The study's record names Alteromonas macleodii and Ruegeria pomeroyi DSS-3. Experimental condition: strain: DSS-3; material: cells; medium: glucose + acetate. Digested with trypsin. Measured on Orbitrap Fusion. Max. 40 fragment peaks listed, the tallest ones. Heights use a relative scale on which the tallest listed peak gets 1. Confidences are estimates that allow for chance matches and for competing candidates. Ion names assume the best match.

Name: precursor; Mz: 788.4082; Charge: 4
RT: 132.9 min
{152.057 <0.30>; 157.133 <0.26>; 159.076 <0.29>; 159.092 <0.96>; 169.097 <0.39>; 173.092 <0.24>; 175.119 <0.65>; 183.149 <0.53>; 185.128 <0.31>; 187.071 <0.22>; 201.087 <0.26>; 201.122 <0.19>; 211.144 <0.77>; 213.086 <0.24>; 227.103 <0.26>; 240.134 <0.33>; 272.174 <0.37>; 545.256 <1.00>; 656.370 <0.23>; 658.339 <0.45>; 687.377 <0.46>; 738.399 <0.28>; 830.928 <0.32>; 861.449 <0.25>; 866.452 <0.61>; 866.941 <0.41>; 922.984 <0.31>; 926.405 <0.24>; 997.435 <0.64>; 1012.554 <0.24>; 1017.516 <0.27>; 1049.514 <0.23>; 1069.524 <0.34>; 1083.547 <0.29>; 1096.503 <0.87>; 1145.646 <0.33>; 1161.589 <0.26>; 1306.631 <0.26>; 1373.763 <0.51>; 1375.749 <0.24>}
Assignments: b(11) = 1096.503, b(10) = 997.435, y(16)^2+ = 866.452, y(12) = 1373.763, y(12)^2+ = 687.377, b(2)-H2O = 169.097, y(10) = 1145.646, y(15)^2+ = 830.928, y(17)^2+ = 922.984, b(13) = 1306.631, b(9) = 926.405
Sequence: VSDLMHGGEAVPLIAADTPMSEALLEISRK (high)
Modified residues: none; Chemical formula: C136H228N36O45S2; Calculated mass: 3149.6101 Da; Mass error: -2.0 ppm; Intensity explained: 32%; Cleavages seen: 8 of 29; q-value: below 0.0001; Observed mass: 3149.604 Da